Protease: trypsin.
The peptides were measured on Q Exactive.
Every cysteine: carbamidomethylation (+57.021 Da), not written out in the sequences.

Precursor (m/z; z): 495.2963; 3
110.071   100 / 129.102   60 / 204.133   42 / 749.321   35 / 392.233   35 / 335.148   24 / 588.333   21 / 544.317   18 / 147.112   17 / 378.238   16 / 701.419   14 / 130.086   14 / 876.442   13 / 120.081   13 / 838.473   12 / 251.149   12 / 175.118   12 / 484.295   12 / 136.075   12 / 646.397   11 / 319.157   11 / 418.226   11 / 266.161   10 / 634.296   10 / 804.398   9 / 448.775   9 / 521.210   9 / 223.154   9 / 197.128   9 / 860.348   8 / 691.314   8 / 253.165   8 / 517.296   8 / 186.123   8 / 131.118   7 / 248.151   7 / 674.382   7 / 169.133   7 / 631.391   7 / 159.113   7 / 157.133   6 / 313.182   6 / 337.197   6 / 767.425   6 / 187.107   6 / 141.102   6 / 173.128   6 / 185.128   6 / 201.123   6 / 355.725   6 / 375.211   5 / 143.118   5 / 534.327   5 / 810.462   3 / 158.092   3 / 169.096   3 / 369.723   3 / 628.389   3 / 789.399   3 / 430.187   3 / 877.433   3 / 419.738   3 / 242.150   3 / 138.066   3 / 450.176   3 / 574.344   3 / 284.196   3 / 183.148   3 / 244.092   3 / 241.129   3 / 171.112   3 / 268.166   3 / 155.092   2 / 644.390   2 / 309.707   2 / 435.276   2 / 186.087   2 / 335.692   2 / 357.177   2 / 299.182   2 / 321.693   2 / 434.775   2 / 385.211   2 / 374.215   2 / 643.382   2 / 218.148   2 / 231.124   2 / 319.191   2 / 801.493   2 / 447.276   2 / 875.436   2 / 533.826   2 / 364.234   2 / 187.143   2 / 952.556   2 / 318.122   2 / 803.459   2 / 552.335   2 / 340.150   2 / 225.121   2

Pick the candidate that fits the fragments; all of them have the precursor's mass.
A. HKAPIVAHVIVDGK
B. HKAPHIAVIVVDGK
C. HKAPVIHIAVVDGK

C

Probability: 99%
Peak labels: {"110.071": "imm H", "129.102": "y1-H2O", "130.086": "y1-NH3", "141.102": "int. AP-CO", "143.118": "int. AV-CO", "147.112": "y1", "157.133": "int. IA-CO", "169.096": "int. AP", "169.133": "int. PV-CO", "171.112": "int. AV", "185.128": "int. IA", "186.123": "y2-H2O", "187.107": "y2-NH3", "197.128": "int. PV", "204.133": "y2", "223.154": "int. IH-CO", "248.151": "b2-H2O", "251.149": "int. IH", "266.161": "b2", "268.166": "int. APV", "284.196": "int. IAV", "319.157": "y3", "337.197": "b3", "364.234": "int. IHI", "392.233": "b7++", "418.226": "y4", "419.738": "y8++", "448.775": "b8++", "484.295": "b9++", "517.296": "y5", "533.826": "b10++", "574.344": "y11++", "588.333": "y6", "628.389": "b6-H2O", "631.391": "int. PVIHIA", "646.397": "b6", "701.419": "y7", "838.473": "y8"}
Probably co-isolated: LQDLADCR, charge 2, m/z 495.74; its peaks: y1 175.118, b2 242.150, y2 335.148, b3 357.177, y3 450.176, y4 521.210, y5 634.296, y6 749.321